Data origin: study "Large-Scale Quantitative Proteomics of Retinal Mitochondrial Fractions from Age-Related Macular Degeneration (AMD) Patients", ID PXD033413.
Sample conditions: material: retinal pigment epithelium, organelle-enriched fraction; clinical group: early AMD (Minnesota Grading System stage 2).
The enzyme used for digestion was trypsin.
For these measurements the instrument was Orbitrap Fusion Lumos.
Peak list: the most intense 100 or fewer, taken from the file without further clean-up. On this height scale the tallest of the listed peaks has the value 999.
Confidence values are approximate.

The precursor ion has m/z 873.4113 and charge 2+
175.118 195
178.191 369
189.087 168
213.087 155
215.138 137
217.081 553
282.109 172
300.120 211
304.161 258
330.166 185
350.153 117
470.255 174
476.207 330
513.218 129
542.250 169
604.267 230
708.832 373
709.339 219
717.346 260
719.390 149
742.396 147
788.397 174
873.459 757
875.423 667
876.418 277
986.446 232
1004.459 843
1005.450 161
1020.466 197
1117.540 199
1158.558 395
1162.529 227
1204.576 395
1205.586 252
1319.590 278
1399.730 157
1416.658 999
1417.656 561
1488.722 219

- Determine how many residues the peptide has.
  It has 16 residues.

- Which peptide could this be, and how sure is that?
  SELPDSIESALQGDER [0.99]

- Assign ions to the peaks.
  1416.658 (y13); 1004.459 (y9); 875.423 (y8); 1417.656 (y13 13C); 217.081 (b2); 1204.576 (y11); 708.832 (y13++); 476.207 (y4); 1319.590 (y12); 717.346 (y6); 304.161 (y2); 1205.586 (y11 13C); 986.446 (y9-H2O); 604.267 (y5); 709.339 (y13++ 13C); 300.120 (int(PDS)); 1117.540 (y10); 175.118 (y1); 330.166 (b3); 788.397 (y7); 282.109 (int(PDS-H2O)); 542.250 (b5); 189.087 (a2); 213.087 (int(PD))

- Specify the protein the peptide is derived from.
  E3 ubiquitin-protein ligase HECTD1 (HECTD1, Q9ULT8), residues 300 to 315.